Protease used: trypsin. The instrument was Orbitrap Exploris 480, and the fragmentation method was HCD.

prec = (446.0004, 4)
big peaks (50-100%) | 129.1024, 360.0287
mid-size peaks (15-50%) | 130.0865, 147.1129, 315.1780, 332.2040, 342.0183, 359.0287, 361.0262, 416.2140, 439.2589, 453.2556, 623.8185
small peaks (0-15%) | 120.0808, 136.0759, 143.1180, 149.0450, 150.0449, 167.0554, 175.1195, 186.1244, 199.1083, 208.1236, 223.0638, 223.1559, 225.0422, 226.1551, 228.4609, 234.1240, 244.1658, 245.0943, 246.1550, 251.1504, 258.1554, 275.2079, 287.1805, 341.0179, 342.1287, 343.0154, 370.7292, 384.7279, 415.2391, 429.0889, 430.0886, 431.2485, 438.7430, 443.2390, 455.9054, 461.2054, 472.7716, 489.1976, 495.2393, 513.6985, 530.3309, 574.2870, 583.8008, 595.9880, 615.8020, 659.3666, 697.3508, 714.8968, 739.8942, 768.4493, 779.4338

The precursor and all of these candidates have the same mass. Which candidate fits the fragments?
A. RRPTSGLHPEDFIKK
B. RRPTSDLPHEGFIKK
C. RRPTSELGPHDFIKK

RRPTSGLHPEDFIKK, choice A.

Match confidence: 0.99
Peaks accounted for: 120.08 -> Imm-F, 129.10 -> y1-18, 130.09 -> y1-17, 147.11 -> y1, 275.21 -> y2, 342.13 -> PED internal, 384.73 -> b7^2+, 416.21 -> b11^3+, 438.74 -> y7^2+, 453.26 -> b8^2+, 489.20 -> PEDF internal, 623.82 -> b11^2+, 697.35 -> b12^2+, 768.45 -> b7, 779.43 -> y6